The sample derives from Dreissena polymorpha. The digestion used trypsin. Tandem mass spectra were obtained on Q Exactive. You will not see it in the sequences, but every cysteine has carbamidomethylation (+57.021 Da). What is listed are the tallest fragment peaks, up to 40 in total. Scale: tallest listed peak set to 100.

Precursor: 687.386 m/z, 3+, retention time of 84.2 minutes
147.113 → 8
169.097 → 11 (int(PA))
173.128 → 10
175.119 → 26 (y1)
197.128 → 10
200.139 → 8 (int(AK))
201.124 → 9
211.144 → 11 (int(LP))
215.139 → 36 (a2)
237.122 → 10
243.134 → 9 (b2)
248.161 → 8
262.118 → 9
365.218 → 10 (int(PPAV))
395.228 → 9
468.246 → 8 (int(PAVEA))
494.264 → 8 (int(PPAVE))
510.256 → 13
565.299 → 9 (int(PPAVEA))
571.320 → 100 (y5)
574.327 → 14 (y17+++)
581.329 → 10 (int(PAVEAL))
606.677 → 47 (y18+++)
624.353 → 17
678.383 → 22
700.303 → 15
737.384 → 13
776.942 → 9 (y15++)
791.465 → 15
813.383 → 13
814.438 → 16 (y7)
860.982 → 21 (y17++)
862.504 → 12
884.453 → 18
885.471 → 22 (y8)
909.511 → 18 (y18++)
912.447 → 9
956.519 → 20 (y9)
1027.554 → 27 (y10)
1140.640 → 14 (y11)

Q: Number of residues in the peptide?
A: 20 amino acid residues.

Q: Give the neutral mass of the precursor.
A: 2059.136 Da, i.e. (m/z − 1.00728) × 3.

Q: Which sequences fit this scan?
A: ELPPAVEALLAAAKDPIADR (prob. 99%)